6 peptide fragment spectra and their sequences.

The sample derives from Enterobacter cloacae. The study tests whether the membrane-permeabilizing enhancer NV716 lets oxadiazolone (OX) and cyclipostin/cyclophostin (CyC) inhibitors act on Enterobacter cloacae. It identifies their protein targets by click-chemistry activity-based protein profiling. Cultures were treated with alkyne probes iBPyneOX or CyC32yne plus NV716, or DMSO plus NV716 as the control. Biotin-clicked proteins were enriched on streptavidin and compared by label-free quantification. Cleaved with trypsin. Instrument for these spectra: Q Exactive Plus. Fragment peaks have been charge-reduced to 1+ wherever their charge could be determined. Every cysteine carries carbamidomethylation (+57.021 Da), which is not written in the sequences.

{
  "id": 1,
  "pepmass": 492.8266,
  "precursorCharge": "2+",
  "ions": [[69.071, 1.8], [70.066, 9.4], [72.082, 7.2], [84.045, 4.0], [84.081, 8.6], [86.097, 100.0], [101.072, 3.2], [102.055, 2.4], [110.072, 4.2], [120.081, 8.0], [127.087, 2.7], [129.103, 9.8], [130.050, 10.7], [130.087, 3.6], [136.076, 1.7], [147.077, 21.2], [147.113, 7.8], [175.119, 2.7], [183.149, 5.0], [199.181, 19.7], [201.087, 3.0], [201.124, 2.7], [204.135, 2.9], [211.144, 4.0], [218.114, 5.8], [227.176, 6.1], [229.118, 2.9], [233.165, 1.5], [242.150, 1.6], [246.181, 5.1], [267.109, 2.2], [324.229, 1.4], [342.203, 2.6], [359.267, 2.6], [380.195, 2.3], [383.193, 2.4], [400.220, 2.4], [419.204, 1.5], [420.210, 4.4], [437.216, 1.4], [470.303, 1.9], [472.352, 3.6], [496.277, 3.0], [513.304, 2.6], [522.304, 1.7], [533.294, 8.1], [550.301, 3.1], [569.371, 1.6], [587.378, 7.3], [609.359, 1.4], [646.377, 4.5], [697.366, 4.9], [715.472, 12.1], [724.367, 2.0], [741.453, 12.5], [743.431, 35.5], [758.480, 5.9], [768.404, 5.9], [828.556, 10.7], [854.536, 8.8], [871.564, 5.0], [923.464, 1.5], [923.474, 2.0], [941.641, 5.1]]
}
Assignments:
y1 +K: 147.113
y2 +V: 246.181
y3 +I: 359.267
y4 +I: 472.352
y5 +D: 587.378
y6 +K[Carbamyl]: 758.480
y7 +L: 871.564
b2 +IL: 227.176
b4 +K[Carbamyl]D: 513.304
y1-H2O: 129.103
y1-NH3: 130.087
y5-H2O: 569.371
y6-NH3: 741.453
y7-NH3: 854.536
b4-NH3: 496.277
b5-NH3: 609.359
a2: 199.181
internal DI-CO: 201.124
internal DI: 229.118
internal DII: 342.203
internal LK[Carbamyl]D: 400.220
imm(V): 72.082
imm(K-NH3): 84.081
imm(L/I): 86.097
What it could be:
- ILK[Carbamyl]DIIVK, probability 0.90
Precursor error: +0.7 ppm
From protein: Isoleucine--tRNA ligase (ileS, A0A7H8U9I7)
Measured neutral mass: 983.639 Da

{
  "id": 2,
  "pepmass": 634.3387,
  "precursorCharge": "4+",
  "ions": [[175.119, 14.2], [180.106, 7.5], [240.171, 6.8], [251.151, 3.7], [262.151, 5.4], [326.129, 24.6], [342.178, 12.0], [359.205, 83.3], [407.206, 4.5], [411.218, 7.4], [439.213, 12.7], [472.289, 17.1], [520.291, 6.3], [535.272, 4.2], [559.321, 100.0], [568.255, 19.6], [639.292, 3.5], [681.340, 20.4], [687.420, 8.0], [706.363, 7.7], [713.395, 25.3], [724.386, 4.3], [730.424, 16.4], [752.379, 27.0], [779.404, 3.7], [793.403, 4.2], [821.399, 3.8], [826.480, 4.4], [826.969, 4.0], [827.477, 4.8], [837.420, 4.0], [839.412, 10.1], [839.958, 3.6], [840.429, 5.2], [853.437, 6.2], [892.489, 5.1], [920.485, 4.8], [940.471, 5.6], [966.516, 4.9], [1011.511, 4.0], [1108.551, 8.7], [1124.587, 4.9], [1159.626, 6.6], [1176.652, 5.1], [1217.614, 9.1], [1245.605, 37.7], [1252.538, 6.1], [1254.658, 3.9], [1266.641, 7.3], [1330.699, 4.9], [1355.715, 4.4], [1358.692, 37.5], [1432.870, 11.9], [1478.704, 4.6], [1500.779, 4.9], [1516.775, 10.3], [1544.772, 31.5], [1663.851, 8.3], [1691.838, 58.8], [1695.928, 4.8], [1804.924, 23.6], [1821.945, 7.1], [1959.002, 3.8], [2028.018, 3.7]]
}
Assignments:
y1 +R: 175.119
y2 +S: 262.151
y3 +P: 359.205
y3++: 180.106
y4 +L: 472.289
y5 +S: 559.321
y6 +K[Carbamyl]: 730.424
y9 +WFL: 1176.652
y14: 1695.928
b3 +MGH: 326.129
b4 +I: 439.213
b5 +E: 568.255
b6 +L: 681.340
b7 +A: 752.379
b8 +S: 839.412
b11 +PTA: 1108.551
b12 +H: 1245.605
b13 +I: 1358.692
b14 +W: 1544.772
b15 +F: 1691.838
b16 +L: 1804.924
y3-NH3: 342.178
y6-NH3: 713.395
y7-NH3: 826.480
y9-NH3: 1159.626
y14-NH3++: 839.958
b8-H2O: 821.399
b15-H2O++: 837.420
b17-NH3: 1959.002
a4: 411.218
a7: 724.386
a12: 1217.614
a13: 1330.699
a14: 1516.775
a15: 1663.851
internal HI: 251.151
internal PTAH: 407.206
internal PTAHI: 520.291
What it could be:
- MGHIELASPTAHIWFLK[Carbamyl]SLPSR, probability 0.90
Precursor error: -0.3 ppm
From protein: DNA-directed RNA polymerase subunit beta' (rpoC, A0A7H8UAG5)
Measured neutral mass: 2533.326 Da

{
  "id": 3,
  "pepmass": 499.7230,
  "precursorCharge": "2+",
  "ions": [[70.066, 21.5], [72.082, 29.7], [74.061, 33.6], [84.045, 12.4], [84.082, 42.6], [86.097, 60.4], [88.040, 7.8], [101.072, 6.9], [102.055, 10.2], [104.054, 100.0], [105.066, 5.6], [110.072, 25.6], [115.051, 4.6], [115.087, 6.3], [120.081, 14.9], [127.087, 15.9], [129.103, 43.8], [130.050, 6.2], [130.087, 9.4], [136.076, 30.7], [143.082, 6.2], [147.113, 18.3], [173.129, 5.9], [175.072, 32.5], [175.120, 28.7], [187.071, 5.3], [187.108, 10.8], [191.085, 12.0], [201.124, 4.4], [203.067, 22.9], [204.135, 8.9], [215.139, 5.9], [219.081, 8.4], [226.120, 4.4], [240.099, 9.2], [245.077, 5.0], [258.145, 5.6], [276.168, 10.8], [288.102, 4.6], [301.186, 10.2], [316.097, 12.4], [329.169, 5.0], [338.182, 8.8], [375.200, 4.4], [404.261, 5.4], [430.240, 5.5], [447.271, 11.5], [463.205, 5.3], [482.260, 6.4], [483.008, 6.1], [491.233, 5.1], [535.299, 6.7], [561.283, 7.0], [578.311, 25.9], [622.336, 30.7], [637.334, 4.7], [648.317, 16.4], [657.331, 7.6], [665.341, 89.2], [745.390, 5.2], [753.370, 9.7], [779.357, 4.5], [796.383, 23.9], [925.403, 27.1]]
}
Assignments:
y1 +R: 175.120
y2 +T: 276.168
y3 +K[Carbamyl]: 447.271
y4 +M: 578.311
y5 +S: 665.341
y6 +M: 796.383
b2 +DS: 203.067
y3-NH3: 430.240
y4-NH3: 561.283
y5-NH3: 648.317
y6-NH3: 779.357
b3-H2O: 316.097
a1: 88.040
a2: 175.072
internal SMK[Carbamyl]T: 491.233
imm(T): 74.061
imm(M): 104.054
What it could be:
- DSMSMK[Carbamyl]TR, probability 0.90
Precursor error: -0.7 ppm
From protein: Phosphoribosylformylglycinamidine synthase (purL, A0AAW6NS04)
Measured neutral mass: 997.431 Da

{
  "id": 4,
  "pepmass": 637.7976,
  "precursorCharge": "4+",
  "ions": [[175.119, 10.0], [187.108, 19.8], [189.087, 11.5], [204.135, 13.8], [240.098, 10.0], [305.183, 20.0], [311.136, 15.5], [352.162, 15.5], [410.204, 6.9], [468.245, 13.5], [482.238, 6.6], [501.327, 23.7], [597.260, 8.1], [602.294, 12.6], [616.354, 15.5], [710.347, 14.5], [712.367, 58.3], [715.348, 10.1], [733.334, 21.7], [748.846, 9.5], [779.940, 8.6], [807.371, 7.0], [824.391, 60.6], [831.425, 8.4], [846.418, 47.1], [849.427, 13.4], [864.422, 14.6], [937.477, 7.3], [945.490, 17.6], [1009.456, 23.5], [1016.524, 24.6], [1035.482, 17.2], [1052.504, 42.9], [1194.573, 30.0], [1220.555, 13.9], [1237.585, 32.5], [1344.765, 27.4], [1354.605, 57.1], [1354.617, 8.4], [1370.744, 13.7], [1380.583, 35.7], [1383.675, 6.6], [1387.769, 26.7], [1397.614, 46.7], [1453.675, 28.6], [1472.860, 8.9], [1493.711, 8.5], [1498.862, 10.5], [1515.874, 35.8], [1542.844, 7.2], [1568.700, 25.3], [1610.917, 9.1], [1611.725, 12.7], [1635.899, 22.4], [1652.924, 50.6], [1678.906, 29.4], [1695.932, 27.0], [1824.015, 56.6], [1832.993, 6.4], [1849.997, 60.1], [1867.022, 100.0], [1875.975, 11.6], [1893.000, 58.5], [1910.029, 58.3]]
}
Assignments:
y2 +GK: 204.135
y3 +T: 305.183
y4 +Y: 468.245
y6 +PF: 712.367
y7 +H: 849.427
y8 +C: 1009.456
y10 +GK[Carbamyl]: 1237.585
y11 +C: 1397.614
y12++ +V: 748.846
b2 +ST: 189.087
b5 +VGH: 482.238
b6 +D: 597.260
b7 +L: 710.347
b8 +N: 824.391
b9 +L: 937.477
b10 +D: 1052.504
y2-NH3: 187.108
y10-NH3: 1220.555
y11-NH3: 1380.583
b8-NH3: 807.371
b10-NH3: 1035.482
What it could be:
- STVGHDLNLDVCGK[Carbamyl]CHPFYTGK, probability 0.85
Precursor error: -0.9 ppm
From protein: Large ribosomal subunit protein bL31 (rpmE, A0A0P8J8J7)
Measured neutral mass: 2547.161 Da

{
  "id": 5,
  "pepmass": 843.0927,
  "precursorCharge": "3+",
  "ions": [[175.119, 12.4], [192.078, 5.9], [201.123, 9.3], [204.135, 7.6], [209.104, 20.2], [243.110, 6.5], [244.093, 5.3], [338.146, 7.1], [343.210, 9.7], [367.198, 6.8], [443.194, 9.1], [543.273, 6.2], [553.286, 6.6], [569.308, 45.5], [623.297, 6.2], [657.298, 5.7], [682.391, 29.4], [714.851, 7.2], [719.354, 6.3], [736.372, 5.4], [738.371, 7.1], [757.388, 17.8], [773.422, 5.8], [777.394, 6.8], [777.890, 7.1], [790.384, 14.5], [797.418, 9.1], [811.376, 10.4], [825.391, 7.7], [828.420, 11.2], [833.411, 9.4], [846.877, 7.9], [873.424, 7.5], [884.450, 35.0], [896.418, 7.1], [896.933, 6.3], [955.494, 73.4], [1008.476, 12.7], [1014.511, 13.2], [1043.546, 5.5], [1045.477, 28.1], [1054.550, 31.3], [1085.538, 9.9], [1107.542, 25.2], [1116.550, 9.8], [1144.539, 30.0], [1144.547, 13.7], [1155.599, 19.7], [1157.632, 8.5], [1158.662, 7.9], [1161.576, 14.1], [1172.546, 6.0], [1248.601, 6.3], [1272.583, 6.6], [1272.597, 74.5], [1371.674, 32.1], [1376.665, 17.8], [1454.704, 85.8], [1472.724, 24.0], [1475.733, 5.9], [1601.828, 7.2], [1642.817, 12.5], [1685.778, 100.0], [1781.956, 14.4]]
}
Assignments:
y1 +R: 175.119
y3 +PA: 343.210
y5 +PE: 569.308
y6 +I: 682.391
y7 +D: 797.418
y8 +S: 884.450
y9 +A: 955.494
y10 +V: 1054.550
y11 +T: 1155.599
b7: 736.372
b8 +H: 873.424
b10 +GD: 1045.477
b11 +V: 1144.539
b12 +Q: 1272.597
b13 +V: 1371.674
b14 +T: 1472.724
b16 +VA: 1642.817
b14-H2O: 1454.704
b15-H2O++: 777.394
b15-NH3++: 777.890
a11: 1116.550
internal VT: 201.123
What it could be:
- VDDHGVLHGDVQVTVASDIPEPAR as its M+1 isotope, probability 0.99
From protein: Beta-galactosidase (lacZ, A0A7H8UJY5)
Measured neutral mass: 2526.256 Da (M+1 peak)

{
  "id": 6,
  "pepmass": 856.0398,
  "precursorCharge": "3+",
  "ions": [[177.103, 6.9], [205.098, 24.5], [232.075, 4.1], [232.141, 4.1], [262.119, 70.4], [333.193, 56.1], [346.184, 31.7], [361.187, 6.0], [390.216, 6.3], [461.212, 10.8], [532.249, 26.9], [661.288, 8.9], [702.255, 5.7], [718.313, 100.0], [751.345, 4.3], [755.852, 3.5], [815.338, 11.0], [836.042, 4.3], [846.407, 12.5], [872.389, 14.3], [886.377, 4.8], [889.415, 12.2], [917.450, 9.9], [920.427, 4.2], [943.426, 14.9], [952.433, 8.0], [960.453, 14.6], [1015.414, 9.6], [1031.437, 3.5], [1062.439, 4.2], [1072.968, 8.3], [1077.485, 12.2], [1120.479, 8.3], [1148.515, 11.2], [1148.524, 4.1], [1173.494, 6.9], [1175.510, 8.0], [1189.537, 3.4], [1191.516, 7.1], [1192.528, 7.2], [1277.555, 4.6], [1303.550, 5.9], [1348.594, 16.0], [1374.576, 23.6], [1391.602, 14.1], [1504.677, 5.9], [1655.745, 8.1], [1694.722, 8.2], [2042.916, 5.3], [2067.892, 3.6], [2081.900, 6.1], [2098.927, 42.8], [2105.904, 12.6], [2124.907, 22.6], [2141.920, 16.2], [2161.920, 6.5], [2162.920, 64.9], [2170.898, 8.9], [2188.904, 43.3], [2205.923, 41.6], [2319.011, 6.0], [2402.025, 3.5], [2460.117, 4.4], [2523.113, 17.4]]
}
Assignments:
y2 +GR: 232.141
y3 +N: 346.184
y4 +D: 461.212
y5 +A: 532.249
y6 +E: 661.288
y7 +G: 718.313
y8 +K: 846.407
y9 +A: 917.450
y10 +C: 1077.485
y11 +A: 1148.515
y12 +E: 1277.555
y13 +A: 1348.594
y16 +GHI: 1655.745
b2 +FG: 205.098
a2: 177.103
What it could be:
- FGDVGSDTMGHIAEACAKGEADNGR as its M+1 isotope, probability 0.99
Measured neutral mass: 2565.098 Da (M+1 peak)